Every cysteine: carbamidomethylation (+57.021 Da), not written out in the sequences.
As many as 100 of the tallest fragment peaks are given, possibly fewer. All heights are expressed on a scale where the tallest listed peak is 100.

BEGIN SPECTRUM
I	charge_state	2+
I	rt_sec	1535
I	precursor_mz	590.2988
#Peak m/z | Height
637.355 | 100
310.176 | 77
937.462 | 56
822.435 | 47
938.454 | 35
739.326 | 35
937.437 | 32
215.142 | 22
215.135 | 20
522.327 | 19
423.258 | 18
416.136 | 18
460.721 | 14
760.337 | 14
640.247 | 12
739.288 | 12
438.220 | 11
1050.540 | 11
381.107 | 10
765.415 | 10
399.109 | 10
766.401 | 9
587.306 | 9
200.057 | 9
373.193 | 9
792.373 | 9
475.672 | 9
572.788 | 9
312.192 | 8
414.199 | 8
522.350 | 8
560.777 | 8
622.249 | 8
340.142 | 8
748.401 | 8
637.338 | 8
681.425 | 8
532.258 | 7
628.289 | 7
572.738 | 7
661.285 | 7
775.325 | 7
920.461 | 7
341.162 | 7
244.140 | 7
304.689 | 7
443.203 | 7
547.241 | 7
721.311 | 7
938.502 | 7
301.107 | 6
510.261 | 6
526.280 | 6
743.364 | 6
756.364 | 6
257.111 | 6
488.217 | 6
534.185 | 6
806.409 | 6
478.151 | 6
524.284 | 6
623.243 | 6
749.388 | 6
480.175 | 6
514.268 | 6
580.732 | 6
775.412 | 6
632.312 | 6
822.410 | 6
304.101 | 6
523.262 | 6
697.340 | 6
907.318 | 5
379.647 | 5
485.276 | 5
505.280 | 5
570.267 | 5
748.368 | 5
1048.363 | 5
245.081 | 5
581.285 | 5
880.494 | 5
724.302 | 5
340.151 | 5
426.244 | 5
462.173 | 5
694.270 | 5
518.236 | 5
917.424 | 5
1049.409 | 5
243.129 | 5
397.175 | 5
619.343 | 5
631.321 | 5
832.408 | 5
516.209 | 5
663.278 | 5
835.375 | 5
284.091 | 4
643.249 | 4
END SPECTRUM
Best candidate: EIDGQDVIYK - 99%
Molecular formula: C52H82N12O19
Explained intensity: 40%
Cleavages seen: 8 of 9
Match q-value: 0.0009
Protein: Dihydrolipoyllysine-residue succinyltransferase component of 2-oxoglutarate dehydrogenase complex (sucB, A0A0H3C529)
Location: 252-261
Taxon: Caulobacter vibrioides
Precursor neutral mass: 1178.583 Da
Peptide ends: one end was not made by the enzyme
Annotated peaks: 215.142 a(2) | 310.176 y(2) | 340.151 b(3)-H2O | 397.175 b(4)-H2O | 414.199 int. IDGQ | 423.258 y(3) | 460.721 y(8)-NH3 2+ | 522.327 y(4) | 619.343 y(5)-H2O | 637.355 y(5) | 739.326 b(7)-H2O | 765.415 y(6) | 822.435 y(7) | 937.462 y(8) | 1050.540 y(9)

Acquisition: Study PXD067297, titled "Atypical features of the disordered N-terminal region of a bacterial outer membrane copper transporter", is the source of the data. Material from Caulobacter vibrioides NA1000 was analysed. Sample details: strain: NA1000; medium: PYE. The digest was prepared with trypsin. Mass spectrometer used: timsTOF Pro.